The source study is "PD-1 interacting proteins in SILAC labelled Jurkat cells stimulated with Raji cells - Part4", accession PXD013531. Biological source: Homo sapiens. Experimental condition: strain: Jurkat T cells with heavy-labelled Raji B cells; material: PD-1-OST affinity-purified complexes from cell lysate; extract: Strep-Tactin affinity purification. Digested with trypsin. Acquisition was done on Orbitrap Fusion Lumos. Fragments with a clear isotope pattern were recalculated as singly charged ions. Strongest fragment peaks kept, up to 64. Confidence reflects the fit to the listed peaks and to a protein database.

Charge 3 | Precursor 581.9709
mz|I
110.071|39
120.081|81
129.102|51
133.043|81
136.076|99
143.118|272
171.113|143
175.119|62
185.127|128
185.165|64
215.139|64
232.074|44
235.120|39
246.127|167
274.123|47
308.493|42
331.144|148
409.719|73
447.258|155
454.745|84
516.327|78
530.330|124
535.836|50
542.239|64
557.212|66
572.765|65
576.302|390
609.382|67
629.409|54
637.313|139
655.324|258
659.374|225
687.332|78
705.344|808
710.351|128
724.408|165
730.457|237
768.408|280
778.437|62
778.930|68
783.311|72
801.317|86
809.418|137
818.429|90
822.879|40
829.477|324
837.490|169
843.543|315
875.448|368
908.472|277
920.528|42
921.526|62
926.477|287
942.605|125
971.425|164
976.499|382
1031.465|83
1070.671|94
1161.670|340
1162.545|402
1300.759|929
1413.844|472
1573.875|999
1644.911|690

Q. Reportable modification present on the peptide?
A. Yes; a heavy SILAC label on R15.

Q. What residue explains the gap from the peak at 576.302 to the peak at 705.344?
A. Gap 129.042: glutamate (E), residue mass 129.043.

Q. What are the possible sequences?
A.
- MATHTLITGLEEYVR[Label:13C(6)15N(4)]	0.99

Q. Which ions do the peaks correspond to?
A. 110.071 [immonium H], 136.076 [immonium Y], 185.127 [y1], 409.719 [y6²⁺], 447.258 [y3], 542.239 [b5], 576.302 [y4], 637.313 [b6-H2O], 655.324 [b6], 687.332 [y5-H2O], 705.344 [y5], 768.408 [b7], 818.429 [y6], 875.448 [y7], 908.472 [b9-H2O], 926.477 [b9], 976.499 [y8]

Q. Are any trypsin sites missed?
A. No site was missed.